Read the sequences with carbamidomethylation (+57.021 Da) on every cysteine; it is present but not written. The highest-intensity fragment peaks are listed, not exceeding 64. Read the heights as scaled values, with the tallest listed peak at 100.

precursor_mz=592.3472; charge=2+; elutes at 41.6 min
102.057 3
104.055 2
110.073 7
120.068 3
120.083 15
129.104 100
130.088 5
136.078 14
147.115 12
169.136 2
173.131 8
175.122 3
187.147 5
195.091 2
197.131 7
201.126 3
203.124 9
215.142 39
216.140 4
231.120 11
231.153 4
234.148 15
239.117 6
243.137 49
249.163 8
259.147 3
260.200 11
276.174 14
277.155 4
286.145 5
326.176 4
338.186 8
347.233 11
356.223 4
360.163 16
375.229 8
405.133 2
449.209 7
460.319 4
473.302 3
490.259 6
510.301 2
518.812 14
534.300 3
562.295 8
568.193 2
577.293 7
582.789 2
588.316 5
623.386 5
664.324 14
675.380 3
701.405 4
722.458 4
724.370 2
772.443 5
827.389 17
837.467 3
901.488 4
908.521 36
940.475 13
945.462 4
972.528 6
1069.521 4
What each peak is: 147.115 = y1, 234.148 = y2, 347.233 = y3, 460.319 = y4, 623.386 = y5, 722.458 = y6, 908.521 = y8, 518.812 = y9++, 276.174 = b2, 724.370 = b6, 837.467 = b7, 129.104 = y1-H2O, 130.088 = y1-NH3, 216.140 = y2-H2O, 510.301 = y9-NH3++, 259.147 = b2-NH3, 286.145 = int GEV, 449.209 = int GEVY, 102.057 = imm. E, 120.083 = imm. F, 136.078 = imm. Y
Match: FKGEVYILSK
Certainty: 0.99
PTMs: none; Monoisotopic mass: 1182.6649 Da; Share of listed intensity explained: 45%; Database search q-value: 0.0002; Order not shown by the fragments: G3-E4

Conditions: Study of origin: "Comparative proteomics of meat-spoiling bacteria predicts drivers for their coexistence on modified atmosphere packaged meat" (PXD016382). Conditions of this sample: material: bacterial cells; medium: meat simulation medium; time: exponential growth phase. The protease used was trypsin. Spectra were acquired by HCD fragmentation; the instrument was Q Exactive HF-X.